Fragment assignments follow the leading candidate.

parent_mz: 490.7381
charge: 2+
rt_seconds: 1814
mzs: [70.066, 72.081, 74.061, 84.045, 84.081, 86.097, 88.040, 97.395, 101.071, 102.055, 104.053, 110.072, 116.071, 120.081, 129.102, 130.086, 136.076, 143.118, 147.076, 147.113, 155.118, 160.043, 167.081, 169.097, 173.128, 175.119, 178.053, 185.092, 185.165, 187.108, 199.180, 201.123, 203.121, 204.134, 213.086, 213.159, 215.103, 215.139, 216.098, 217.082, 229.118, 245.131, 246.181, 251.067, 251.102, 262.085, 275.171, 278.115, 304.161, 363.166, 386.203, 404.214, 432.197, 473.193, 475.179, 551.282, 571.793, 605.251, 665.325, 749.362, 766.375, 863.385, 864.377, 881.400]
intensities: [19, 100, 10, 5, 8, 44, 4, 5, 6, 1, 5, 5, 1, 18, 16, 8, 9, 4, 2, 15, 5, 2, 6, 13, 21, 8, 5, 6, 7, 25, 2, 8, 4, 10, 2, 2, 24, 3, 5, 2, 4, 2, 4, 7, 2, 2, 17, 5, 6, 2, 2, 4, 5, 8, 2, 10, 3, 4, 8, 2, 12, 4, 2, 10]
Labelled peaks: 147.113 y1 +K, 204.134 y2 +G, 275.171 y3 +A, 404.214 y4 +E, 551.282 y5 +F, 665.325 y6 +N, 766.375 y7 +T, 881.400 y8 +D, 215.103 b2 +VD, 129.102 y1-H2O, 130.086 y1-NH3, 386.203 y4-H2O, 863.385 y8-H2O, 864.377 y8-NH3, 432.197 y8-H2O(2+), 187.108 a2, 216.098 internal-TN, 217.082 internal-DT, 363.166 internal-TNF, 72.081 imm(V), 74.061 imm(T), 84.045 imm(E-H2O), 84.081 imm(K-NH3), 88.040 imm(D), 102.055 imm(E), 120.081 imm(F)
Sequence: VDTNFEAGK
Assignment confidence: almost certain
Modifications: none
Formula: C42H65N11O16
Calculated monoisotopic mass: 979.4611 Da
Error: +0.6 ppm
Intensity explained: 57%
Bonds covered: 8 of 8
Protein's organism: Porites lobata

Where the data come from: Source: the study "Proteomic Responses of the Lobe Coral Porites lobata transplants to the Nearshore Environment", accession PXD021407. This sample is of Porites lobata origin. The sample: material: coral fragment; extract: host S9 post-mitochondrial protein fraction, tryptic digest. Enzyme: trypsin. Fragmentation was carried out by HCD, with Q Exactive as the instrument.